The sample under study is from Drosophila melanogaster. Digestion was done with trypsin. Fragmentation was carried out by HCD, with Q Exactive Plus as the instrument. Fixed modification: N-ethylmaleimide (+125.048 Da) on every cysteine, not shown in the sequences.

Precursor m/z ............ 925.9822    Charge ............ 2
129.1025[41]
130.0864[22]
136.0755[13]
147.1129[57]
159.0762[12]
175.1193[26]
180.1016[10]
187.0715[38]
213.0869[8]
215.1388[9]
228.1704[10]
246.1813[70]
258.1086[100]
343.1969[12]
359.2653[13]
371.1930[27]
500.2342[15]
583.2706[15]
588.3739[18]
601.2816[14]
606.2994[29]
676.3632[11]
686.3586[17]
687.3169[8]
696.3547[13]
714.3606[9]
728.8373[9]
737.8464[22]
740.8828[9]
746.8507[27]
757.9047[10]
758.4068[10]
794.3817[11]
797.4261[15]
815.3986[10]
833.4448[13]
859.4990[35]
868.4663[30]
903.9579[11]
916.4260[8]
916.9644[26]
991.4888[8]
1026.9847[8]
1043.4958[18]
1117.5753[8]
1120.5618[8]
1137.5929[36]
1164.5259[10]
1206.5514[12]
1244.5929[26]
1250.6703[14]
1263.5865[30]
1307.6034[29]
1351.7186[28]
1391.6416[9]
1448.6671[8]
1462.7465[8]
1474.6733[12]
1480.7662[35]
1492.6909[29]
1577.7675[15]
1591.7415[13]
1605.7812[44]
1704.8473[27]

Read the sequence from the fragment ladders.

In neutral form, the 2+ precursor at m/z 925.9822 has a mass of 1849.950 Da.

Starting from water plus a proton (19.018), the y series reads from the C-terminus:
y1 147.1129: +128.0951 = K
y2 246.1813: +99.0684 = V
y3 359.2653: +113.0840 = L/I
y5 588.3739: +229.1086 = a gap that could be Q + T
y7 859.4990: +271.1251 = a gap that could be D + R
y9 1137.5929: +278.0939 = a gap that could be D + Y, or F + M, or M + M(+15.99)
y10 1250.6703: +113.0774 = L/I
y11 1351.7186: +101.0483 = T
y12 1480.7662: +129.0476 = E
Intact peptide (MH+) less the final y ion: 370.19 = a gap of unknown composition

b series, N-terminal end first, starting from the mass of a proton (1.007):
b(n) 187.0715: +186.0642 = a gap that could be W, or A + D, or E + G
b(n) 258.1086: +71.0371 = A
b(n) 371.1930: +113.0844 = L/I
b(n) 500.2342: +129.0412 = E
b(n) 601.2816: +101.0474 = T
b(n) 714.3606: +113.0790 = L/I
b(n) 1263.5865: +549.2259 = a gap of unknown composition
b(n) 1391.6416: +128.0551 = Q
b(n) 1492.6909: +101.0493 = T
b(n) 1605.7812: +113.0903 = L/I
b(n) 1704.8473: +99.0661 = V
The whole peptide (MH+ - H2O) lies 128.10 above the last b ion, matching K

Together the steps give <gap 186.0642>ALETL<gap 278.0939><gap 271.1251>QTLVK, with each open stretch written as its mass. Leu and Ile weigh the same, so both are written L.

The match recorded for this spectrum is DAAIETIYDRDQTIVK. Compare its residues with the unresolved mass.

DA weighs 186.064, for the gap of 186.0642.
YD weighs 278.090, for the gap of 278.0939.
RD weighs 271.128, for the gap of 271.1251.
Peptide mass: 1849.942 Da (calculated).

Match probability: 99%
Identified fragments:
147.1129 → y1
246.1813 → y2
359.2653 → y3
588.3739 → y5
859.4990 → y7
1137.5929 → y9
1250.6703 → y10
1351.7186 → y11
676.3632 → y11^2
1480.7662 → y12
740.8828 → y12^2
797.4261 → y13^2
868.4663 → y15^2
187.0715 → b2
258.1086 → b3
371.1930 → b4
500.2342 → b5
601.2816 → b6
714.3606 → b7
1263.5865 → b11
1391.6416 → b12
1492.6909 → b13
746.8507 → b13^2
1605.7812 → b14
1704.8473 → b15
129.1025 → y1-H2O
130.0864 → y1-NH3
228.1704 → y2-H2O
1120.5618 → y9-NH3
1462.7465 → y12-H2O
583.2706 → b6-H2O
696.3547 → b7-H2O
687.3169 → b12-H2O^2
1474.6733 → b13-H2O
737.8464 → b13-H2O^2
794.3817 → b14-H2O^2
159.0762 → a2
343.1969 → a4
916.9644 → precursor-H2O^2
215.1388 → internal-TI
136.0755 → imm. Y